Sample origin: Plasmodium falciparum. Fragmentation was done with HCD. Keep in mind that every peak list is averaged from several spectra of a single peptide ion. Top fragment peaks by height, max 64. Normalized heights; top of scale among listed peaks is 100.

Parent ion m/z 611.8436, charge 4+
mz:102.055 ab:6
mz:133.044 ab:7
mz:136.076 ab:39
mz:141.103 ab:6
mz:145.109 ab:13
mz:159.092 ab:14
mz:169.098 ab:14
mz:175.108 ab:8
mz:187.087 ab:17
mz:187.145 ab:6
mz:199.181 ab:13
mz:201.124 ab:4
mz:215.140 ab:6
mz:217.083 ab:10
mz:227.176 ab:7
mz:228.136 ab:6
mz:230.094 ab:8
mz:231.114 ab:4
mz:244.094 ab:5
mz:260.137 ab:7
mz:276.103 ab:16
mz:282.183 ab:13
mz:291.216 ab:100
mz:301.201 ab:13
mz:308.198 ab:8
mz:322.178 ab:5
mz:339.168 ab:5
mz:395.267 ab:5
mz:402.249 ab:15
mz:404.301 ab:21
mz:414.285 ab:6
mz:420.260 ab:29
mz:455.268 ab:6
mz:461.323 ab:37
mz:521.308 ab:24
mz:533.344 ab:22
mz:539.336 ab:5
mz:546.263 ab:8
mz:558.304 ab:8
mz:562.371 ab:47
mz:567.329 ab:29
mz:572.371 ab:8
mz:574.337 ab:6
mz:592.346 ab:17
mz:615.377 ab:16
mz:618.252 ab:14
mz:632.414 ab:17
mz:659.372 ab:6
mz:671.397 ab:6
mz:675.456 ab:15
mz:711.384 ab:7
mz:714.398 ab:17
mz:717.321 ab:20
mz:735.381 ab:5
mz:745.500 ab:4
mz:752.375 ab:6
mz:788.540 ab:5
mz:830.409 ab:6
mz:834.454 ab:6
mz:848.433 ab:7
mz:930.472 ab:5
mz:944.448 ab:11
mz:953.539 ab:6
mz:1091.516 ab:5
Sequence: [iTRAQ4plex]-DPPLFTDQSTEPALLITGIK[iTRAQ4plex]
Posterior probability: 99%
Modifications: an iTRAQ 4-plex tag on the N-terminus and an iTRAQ 4-plex tag on K20; Calculated mass: 2443.3454 Da; Share of listed intensity explained: 40%
Assigned peaks:
| m/z | ion |
|---|---|
| 102.055 | imm. E |
| 145.109 | tag ion |
| 260.137 | b1 |
| 282.183 | internal PAL |
| 291.216 | y1 |
| 308.198 | internal PPL |
| 395.267 | internal PALL |
| 404.301 | y2 |
| 455.268 | internal PPLF |
| 461.323 | y3 |
| 539.336 | a4 |
| 562.371 | y4 |
| 567.329 | b4 |
| 675.456 | y5 |
| 714.398 | b5 |
| 788.540 | y6 |
| 930.472 | b7 |